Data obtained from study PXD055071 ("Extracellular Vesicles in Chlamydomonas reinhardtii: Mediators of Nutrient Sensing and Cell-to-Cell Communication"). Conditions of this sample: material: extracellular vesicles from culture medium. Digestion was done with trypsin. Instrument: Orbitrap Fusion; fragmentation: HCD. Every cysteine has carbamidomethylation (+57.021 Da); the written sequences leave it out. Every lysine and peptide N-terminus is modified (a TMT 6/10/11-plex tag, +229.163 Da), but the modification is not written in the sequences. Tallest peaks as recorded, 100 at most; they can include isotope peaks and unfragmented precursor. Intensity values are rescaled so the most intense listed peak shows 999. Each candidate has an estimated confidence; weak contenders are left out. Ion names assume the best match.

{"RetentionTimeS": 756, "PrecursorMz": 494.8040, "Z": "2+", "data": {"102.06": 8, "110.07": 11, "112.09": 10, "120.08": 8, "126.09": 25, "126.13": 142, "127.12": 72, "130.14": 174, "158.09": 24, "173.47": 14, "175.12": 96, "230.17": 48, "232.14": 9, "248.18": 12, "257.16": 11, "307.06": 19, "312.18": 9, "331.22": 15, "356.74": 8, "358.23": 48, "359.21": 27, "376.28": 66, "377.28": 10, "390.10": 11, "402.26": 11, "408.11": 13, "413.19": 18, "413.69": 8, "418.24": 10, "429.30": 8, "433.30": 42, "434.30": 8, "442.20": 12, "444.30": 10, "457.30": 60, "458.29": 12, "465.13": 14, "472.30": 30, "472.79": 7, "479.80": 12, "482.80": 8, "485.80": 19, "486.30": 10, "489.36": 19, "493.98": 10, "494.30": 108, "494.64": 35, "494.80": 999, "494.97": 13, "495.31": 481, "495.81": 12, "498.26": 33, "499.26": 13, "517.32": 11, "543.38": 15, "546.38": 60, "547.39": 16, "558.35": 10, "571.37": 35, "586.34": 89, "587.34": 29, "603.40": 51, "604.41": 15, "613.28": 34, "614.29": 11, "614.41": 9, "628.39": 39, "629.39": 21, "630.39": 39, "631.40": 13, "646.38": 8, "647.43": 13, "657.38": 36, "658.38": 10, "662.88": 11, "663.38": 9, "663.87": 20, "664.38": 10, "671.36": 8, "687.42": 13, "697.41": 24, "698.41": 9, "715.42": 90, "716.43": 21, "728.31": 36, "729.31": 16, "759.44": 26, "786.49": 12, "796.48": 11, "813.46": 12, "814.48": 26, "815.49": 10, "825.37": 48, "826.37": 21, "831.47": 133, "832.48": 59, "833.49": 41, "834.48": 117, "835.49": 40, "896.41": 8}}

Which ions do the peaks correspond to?
175.12  y(1)
418.24  y(4)
630.39  y(6)
359.21  b(1)
472.30  b(2)
571.37  b(3)
628.39  b(4)
715.42  b(5)
814.48  b(6)
158.09  y(1)-17
257.16  y(2)-17
697.41  b(5)-18
796.48  b(6)-18
331.22  a(1)
444.30  a(2)
543.38  a(3)
687.42  a(5)
786.49  a(6)
485.80  precursor-18^2
494.80  precursor^2
102.06  imm. E
112.09  imm. R-17
230.17  intact tag
126.13  reporter
127.12  reporter
130.14  reporter
486.30  precursor-18^2 iso1
495.31  precursor^2 iso1
495.81  precursor^2 iso2
629.39  b(4) iso1
631.40  y(6) iso1
698.41  b(5)-18 iso1
716.43  b(5) iso1
815.49  b(6) iso1

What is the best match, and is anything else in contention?
ELVGSVR
Conf.: very likely, 90%
Runners-up: none close